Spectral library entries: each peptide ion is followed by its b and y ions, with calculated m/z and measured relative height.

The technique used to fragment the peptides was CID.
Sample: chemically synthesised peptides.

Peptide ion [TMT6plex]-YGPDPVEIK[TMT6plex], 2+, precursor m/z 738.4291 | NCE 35
376.2757[9] (y1),393.2336[8] (b1),450.2550[6] (b2),489.3598[11] (y2),
618.4024[7] (y3),662.3347[100] (b4),717.4708[1] (y4),814.5236[94] (y5),
858.4559[3] (b6),929.5505[1] (y6),987.4985[6] (b7),1026.6033[4] (y7),
1083.6248[8] (y8),1100.5825[3] (b8)

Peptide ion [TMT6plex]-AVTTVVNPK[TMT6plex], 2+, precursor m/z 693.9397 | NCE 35
301.2073[23] (b1),376.2757[20] (y1),400.2757[26] (b2),473.3285[100] (y2),
501.3234[17] (b3),587.3714[35] (y3),602.3711[27] (b4),686.4398[37] (y4),
701.4395[25] (b5),785.5082[15] (y5),800.5079[45] (b6),886.5559[23] (y6),
914.5508[50] (b7),987.6036[34] (y7),1011.6036[2] (b8),1086.6720[14] (y8)

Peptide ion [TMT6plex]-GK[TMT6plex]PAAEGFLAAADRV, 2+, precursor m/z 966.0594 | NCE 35
274.1874[4] (y2),287.1917[1] (b1),358.2085[2] (y7(2+)),389.2143[2] (y3),
431.7427[2] (y8(2+)),460.2514[2] (y4),531.2885[5] (y5),535.3240[4] (b7(2+)),
560.2933[1] (y11(2+)),602.3256[7] (y6),608.8582[16] (b8(2+)),644.4496[54] (b2),
665.4002[27] (b9(2+)),700.9188[44] (b10(2+)),715.4097[6] (y7),736.4373[28] (b11(2+)),
741.5023[2] (b3),771.9559[9] (b12(2+)),812.5394[13] (b4),822.9672[16] (y14(2+)),
829.4693[24] (b13(2+)),862.4781[6] (y8),883.5765[16] (b5),907.5199[100] (b14(2+)),
919.4996[49] (y9),1012.6191[31] (b6),1048.5422[7] (y10),1069.6406[3] (b7),
1119.5793[8] (y11),1190.6165[4] (y12),1216.7090[11] (b8),1287.6692[88] (y13),
1329.7931[11] (b9),1400.8302[12] (b10),1471.8673[5] (b11),1542.9044[2] (b12),
1644.9271[2] (y14),1657.9314[49] (b13)

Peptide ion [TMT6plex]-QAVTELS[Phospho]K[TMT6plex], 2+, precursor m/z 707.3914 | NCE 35
358.2288[33] (b1),376.2757[100] (y1),393.2040[1] (y4(2+)),429.2659[36] (b2),
443.7278[4] (y5(2+)),493.2621[3] (y6(2+)),528.3343[65] (b3),543.2741[17] (y2),
629.3820[43] (b4),656.3582[20] (y3),758.4246[52] (b5),785.4008[1] (y4),
871.5087[35] (b6),886.4484[22] (y5),985.5168[12] (y6),1038.5070[12] (b7),
1056.5540[16] (y7)

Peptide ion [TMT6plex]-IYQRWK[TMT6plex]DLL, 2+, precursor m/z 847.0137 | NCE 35
343.2543[2] (b1),506.3176[1] (b2),634.3762[1] (b3),667.4109[9] (b6(2+)),
675.8902[9] (y8(2+)),717.4708[4] (y4),724.9244[100] (b7(2+)),781.4664[24] (b8(2+)),
790.4773[29] (b4),903.5501[3] (y5),1059.6512[1] (y6),1350.7732[3] (y8)

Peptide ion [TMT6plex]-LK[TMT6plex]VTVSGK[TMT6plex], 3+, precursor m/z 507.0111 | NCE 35
343.2543[15] (b1),350.7597[52] (b2(2+)),360.7263[3] (y5(2+)),376.2757[13] (y1),
400.2939[57] (b3(2+)),410.2605[1] (y6(2+)),433.2972[31] (y2),450.8178[100] (b4(2+)),
500.3520[38] (b5(2+)),520.3292[75] (y3),543.8680[24] (b6(2+)),572.3787[9] (b7(2+)),
588.8895[39] (y7(2+)),619.3976[45] (y4),700.5121[5] (b2),720.4453[43] (y5),
799.5806[3] (b3),819.5137[15] (y6),900.6282[4] (b4),999.6967[3] (b5),
1086.7288[1] (b6)

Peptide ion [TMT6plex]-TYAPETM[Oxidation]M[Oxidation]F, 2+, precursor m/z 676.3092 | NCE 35
313.1216[20] (y2),331.2179[1] (b1),460.1570[12] (y3),494.2812[12] (b2),
561.2047[25] (y4),565.3184[100] (b3),787.3001[91] (y6),791.4137[37] (b5),
858.3372[11] (y7),892.4614[16] (b6),1021.4005[3] (y8),1039.4967[37] (b7)

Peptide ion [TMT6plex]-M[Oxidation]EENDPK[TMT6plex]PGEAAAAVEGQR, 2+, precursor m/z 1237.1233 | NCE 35
730.3842[1] (y7),801.4213[9] (y8),805.4466[19] (y14(2+)),864.3607[45] (b5),
872.4584[4] (y9),919.9816[1] (y16(2+)),984.5028[2] (y17(2+)),1049.0242[1] (y18(2+)),
1155.5753[11] (y12),1318.6713[4] (b7),1601.7881[2] (b10),1609.8860[100] (y14),
1838.9558[1] (y16)

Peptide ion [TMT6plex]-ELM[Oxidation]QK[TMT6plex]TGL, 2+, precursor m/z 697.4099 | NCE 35
290.1711[1] (y3),359.2128[66] (b1),472.2969[56] (b2),518.3071[2] (y7(2+)),
552.8280[100] (b5(2+)),603.3519[79] (b6(2+)),619.3323[40] (b3),631.8625[68] (b7(2+)),
647.4290[37] (y4),747.3909[13] (b4),775.4875[34] (y5),922.5229[40] (y6),
1035.6069[39] (y7)

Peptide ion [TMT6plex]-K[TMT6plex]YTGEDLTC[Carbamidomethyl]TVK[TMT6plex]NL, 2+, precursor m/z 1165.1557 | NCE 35
587.4281[22] (b1),603.4027[15] (y3),683.8846[1] (b8(2+)),702.4711[5] (y4),
750.4915[9] (b2),763.8999[4] (b9(2+)),803.5188[9] (y5),814.4237[1] (b10(2+)),
851.5391[6] (b3),908.5605[4] (b4),963.5494[30] (y6),1037.6031[15] (b5),
1042.5869[61] (b12(2+)),1064.5972[13] (y7),1099.6084[100] (b13(2+)),1152.6301[28] (b6),
1177.6812[33] (y8),1265.7142[8] (b7),1292.7081[13] (y9),1366.7618[5] (b8),
1421.7507[2] (y10),1478.7722[10] (y11),1526.7925[2] (b9),1579.8199[9] (y12),
1627.8402[3] (b10),1726.9086[11] (b11),1742.8832[14] (y13)

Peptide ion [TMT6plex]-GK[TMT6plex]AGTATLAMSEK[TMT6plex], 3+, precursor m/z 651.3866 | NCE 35
358.2470[1] (b3(2+)),376.2757[13] (y1),386.7577[2] (b4(2+)),437.2816[6] (b5(2+)),
472.8001[10] (b6(2+)),504.7835[1] (y7(2+)),505.3183[11] (y2),523.3240[30] (b7(2+)),
579.8660[61] (b8(2+)),590.8259[3] (y9(2+)),592.3503[38] (y3),615.3845[100] (b9(2+)),
619.3366[16] (y10(2+)),644.4496[2] (b2),680.9048[27] (b10(2+)),715.4867[4] (b3),
723.3909[32] (y4),724.4208[23] (b11(2+)),772.5081[1] (b4),788.9421[11] (b12(2+)),
794.4280[33] (y5),833.4841[2] (y12(2+)),873.5558[2] (b5),907.5120[6] (y6),
944.5930[2] (b6),1008.5597[4] (y7),1045.6406[1] (b7),1079.5968[1] (y8),
1158.7247[1] (b8),1229.7618[1] (b9)

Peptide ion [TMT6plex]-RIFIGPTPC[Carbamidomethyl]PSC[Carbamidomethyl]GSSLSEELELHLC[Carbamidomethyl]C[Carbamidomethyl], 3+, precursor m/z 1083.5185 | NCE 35
339.0791[3] (y2),386.2713[2] (b1),452.1632[5] (y3),457.2947[1] (b6(2+)),
472.7201[2] (y7(2+)),499.3554[2] (b2),507.8185[6] (b7(2+)),589.2221[12] (y4),
636.3602[14] (b9(2+)),645.2787[2] (y10(2+)),646.4238[4] (b3),684.8866[2] (b10(2+)),
701.8207[2] (y11(2+)),702.3062[10] (y5),728.4026[6] (b11(2+)),759.5079[11] (b4),
788.8527[1] (y13(2+)),808.4180[8] (b12(2+)),816.5293[5] (b5),817.3635[2] (y14(2+)),
831.3488[6] (y6),836.9287[5] (b13(2+)),880.4447[8] (b14(2+)),897.3788[3] (y15(2+)),
913.5821[2] (b6),923.9607[29] (b15(2+)),940.8948[4] (y16(2+)),944.4329[7] (y7),
980.5027[18] (b16(2+)),989.4212[8] (y17(2+)),1014.6298[38] (b7),1024.0188[60] (b17(2+)),
1073.4755[5] (y8),1088.5400[7] (b18(2+)),1111.6825[2] (b8),1117.9629[10] (y19(2+)),
1153.0614[33] (b19(2+)),1202.5181[5] (y9),1209.6034[14] (b20(2+)),1217.0131[6] (y21(2+)),
1245.5238[10] (y22(2+)),1271.7131[6] (b9),1274.1246[77] (b21(2+)),1289.5500[11] (y10),
1302.0659[3] (y23(2+)),1330.6667[100] (b22(2+)),1375.6001[2] (y24(2+)),1399.1962[35] (b23(2+)),
1402.6342[4] (y11),1455.7980[22] (b11),1489.6661[5] (y12),1535.7535[2] (b25(2+)),
1576.6981[1] (y13),1633.7196[4] (y14),1793.7502[2] (y15),1977.8351[5] (y17)

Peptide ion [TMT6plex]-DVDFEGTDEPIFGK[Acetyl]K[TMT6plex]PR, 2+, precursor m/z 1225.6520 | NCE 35
345.1971[5] (b1),444.2656[9] (b2),559.2925[82] (b3),607.3846[10] (y8(2+)),
629.4296[9] (y3),671.9059[16] (y9(2+)),706.3609[16] (b4),729.4193[2] (y10(2+)),
799.5352[6] (y4),808.4539[19] (y12(2+)),835.4035[34] (b5),856.5566[24] (y5),
872.9752[1] (y13(2+)),892.4250[9] (b6),911.4409[12] (b14(2+)),946.5094[43] (y14(2+)),
993.4727[7] (b7),1003.6250[21] (y6),1090.0698[1] (b15(2+)),1108.4996[100] (b8),
1116.7091[5] (y7),1138.5962[9] (b16(2+)),1213.7618[25] (y8),1237.5422[14] (b9),
1334.5950[2] (b10),1342.8044[74] (y9),1447.6791[5] (b11),1457.8314[8] (y10),
1558.8790[3] (y11),1594.7474[4] (b12),1615.9005[15] (y12),1744.9431[3] (y13),
1821.8744[2] (b14),1892.0115[9] (y14)

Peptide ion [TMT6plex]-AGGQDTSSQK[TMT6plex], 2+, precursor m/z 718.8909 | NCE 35
301.2073[10] (b1),358.2288[9] (b2),376.2757[21] (y1),415.2502[5] (b3),
504.3343[8] (y2),543.3088[9] (b4),568.7909[1] (y9(2+)),591.3663[15] (y3),
658.3358[100] (b5),678.3984[24] (y4),759.3834[8] (b6),779.4460[87] (y5),
846.4155[6] (b7),894.4730[17] (y6),933.4475[5] (b8),1022.5316[3] (y7),
1061.5061[11] (b9),1079.5530[17] (y8),1136.5745[21] (y9)